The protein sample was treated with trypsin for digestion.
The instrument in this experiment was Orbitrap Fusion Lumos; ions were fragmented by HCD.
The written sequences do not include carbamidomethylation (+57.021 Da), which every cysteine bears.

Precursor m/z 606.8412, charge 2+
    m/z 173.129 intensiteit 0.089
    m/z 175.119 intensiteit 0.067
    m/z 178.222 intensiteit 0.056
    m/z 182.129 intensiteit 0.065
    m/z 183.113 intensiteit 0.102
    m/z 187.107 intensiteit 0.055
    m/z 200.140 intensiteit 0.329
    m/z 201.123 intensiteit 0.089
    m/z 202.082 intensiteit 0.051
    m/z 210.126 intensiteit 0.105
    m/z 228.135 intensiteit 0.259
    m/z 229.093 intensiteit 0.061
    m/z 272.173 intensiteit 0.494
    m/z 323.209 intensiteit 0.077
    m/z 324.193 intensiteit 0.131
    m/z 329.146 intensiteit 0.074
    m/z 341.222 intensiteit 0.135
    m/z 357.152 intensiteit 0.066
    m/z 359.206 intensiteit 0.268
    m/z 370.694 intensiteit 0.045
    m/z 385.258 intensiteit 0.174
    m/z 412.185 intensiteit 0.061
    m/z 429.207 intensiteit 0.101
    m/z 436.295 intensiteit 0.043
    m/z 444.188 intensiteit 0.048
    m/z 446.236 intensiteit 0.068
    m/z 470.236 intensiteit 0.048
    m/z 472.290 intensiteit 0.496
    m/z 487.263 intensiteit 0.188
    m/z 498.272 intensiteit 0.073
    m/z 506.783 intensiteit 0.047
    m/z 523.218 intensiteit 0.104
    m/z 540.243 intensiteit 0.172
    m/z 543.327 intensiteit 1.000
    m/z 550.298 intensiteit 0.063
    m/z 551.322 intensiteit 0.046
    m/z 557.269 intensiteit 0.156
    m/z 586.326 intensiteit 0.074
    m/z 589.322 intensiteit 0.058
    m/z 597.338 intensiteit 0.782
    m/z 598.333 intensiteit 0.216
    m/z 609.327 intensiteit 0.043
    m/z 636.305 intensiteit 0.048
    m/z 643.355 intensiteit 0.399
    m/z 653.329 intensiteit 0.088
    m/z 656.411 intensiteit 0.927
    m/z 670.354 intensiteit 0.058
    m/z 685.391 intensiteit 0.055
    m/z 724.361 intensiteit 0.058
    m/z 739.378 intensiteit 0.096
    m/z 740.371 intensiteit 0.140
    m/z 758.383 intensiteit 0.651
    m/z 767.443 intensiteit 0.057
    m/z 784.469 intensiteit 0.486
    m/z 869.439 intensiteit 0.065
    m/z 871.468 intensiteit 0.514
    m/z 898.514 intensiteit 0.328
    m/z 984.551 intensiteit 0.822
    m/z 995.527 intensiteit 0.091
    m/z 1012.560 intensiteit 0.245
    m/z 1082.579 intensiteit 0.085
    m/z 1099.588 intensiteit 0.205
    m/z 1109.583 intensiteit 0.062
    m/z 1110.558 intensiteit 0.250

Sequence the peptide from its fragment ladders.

Precursor neutral mass is 1211.668 Da (m/z 606.8412, charge state 2+).

Reading the y ions from the C-terminus, with water plus a proton (19.018) as the start:
y1 175.119: +156.101 = R
y2 272.173: +97.054 = P
y3 385.258: +113.085 = L/I
y4 472.290: +87.032 = S
y5 543.327: +71.037 = A
y6 656.411: +113.084 = L/I
y7 784.469: +128.058 = Q
y8 898.514: +114.045 = N
y9 1012.560: +114.046 = N
y10 1099.588: +87.028 = S
Going from the last y ion to the whole peptide (MH+): 113.09 = L/I

b ladder from the N-terminus, baseline proton = 1.007:
b2 201.123: +200.116 = a mass that would fit L/I + S, or T + V
b4 429.207: +228.084 = a mass that would fit M + P, or N + N
b5 557.269: +128.062 = Q
b6 670.354: +113.085 = L/I

Record: peptide LSNNQLASLPR, matched; mass 1211.662 Da, calculated. Telling L from I takes more than these masses.

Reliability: very strong, 99%
Labelled peaks:
mz,ion
173.13,a2
175.12,y1
183.11,b2-H2O
201.12,b2
202.08,SN internal
229.09,NN internal
272.17,y2
357.15,NNQ internal
385.26,y3
412.19,b4-NH3
429.21,b4
444.19,SNNQ internal
470.24,NNQL internal
472.29,y4
498.27,y9-NH3++
506.78,y9++
540.24,b5-NH3
543.33,y5
550.30,y10++
557.27,b5
598.33,prec-NH3++
653.33,b6-NH3
656.41,y6
670.35,b6
724.36,b7-NH3
767.44,y7-NH3
784.47,y7
898.51,y8
995.53,y9-NH3
1012.56,y9
1099.59,y10